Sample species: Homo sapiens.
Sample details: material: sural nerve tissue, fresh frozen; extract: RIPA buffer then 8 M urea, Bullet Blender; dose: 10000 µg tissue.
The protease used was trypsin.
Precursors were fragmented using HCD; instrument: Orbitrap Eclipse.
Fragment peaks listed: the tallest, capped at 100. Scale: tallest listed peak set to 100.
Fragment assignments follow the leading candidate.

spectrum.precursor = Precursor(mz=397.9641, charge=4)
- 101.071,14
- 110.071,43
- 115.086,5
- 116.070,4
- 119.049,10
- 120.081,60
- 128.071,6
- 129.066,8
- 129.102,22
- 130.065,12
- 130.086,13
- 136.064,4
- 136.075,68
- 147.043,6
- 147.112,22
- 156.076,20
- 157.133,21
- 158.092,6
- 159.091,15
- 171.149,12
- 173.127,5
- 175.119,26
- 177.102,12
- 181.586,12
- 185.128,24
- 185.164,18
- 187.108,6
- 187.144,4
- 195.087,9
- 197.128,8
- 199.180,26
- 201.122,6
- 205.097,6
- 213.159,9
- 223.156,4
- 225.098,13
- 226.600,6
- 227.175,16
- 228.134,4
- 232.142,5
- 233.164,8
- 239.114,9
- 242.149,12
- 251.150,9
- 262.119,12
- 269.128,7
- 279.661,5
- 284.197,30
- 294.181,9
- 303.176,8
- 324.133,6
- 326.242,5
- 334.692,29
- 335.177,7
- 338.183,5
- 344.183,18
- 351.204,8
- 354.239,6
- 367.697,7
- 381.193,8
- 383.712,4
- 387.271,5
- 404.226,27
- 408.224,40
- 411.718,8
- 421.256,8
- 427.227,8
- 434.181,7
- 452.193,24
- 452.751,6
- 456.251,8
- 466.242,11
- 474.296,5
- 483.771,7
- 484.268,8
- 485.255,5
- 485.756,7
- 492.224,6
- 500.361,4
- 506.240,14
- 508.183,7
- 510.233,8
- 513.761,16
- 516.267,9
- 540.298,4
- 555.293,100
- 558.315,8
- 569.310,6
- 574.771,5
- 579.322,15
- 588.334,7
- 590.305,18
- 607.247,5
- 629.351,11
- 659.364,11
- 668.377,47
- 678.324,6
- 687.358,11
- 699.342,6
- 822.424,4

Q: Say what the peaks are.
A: H immonium at 110.071; F immonium at 120.081; y1-NH3 at 158.092; y1 at 175.119; y2 at 232.142; b3 at 324.133; y6++ at 383.712; y7++ at 427.227; y8++ at 483.771; y8++ isotope at 484.268; b5-H2O at 492.224; b5 at 510.233; y4 at 516.267; y5 at 629.351

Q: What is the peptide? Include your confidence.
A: DAHSVLLSHIFHGR [99%]
Probably co-isolated: GAIFGGFK (2+, m/z 398.72): b2 at 129.066; y1 at 147.112; b3 at 242.149; y2 at 294.181; y3 at 351.204; y4 at 408.224; y5 at 555.293; y6 at 668.377